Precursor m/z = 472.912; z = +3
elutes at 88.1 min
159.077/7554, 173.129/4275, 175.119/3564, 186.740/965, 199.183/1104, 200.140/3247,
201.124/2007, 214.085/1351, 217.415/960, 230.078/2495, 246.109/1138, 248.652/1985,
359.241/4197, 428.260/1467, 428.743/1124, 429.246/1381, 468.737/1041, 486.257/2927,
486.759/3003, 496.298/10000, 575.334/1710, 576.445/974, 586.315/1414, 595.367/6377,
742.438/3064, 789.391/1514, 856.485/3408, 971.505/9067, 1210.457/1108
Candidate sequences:
- TGSSIDNFVHALR (99%)
Molecular formula: C61H97N19O20
Theoretical neutral mass: 1415.7157 Da
From protein: ATP-binding cassette sub-family A member 9 (Abca9, Q8K449)
Residues: 921-933
Precursor neutral mass: 1415.714 Da
Order not shown by the fragments: T1-G2, S4-I5, A11-L12
Marked peaks: [(159.077, "b2"), (173.129, "int. SI-CO"), (175.119, "y1"), (201.124, "int. SI"), (230.078, "int. DN"), (246.109, "b3"), (248.652, "y4 2+"), (359.241, "y3"), (428.743, "y7 2+"), (486.257, "y8 2+"), (486.759, "y8 2+ M+1"), (496.298, "y4"), (586.315, "y10 2+"), (595.367, "y5"), (742.438, "y6"), (856.485, "y7"), (971.505, "y8")]

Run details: The biological material was derived from Mus musculus. Enzyme: trypsin. MS/MS on Orbitrap Exploris 480, fragmentation by HCD.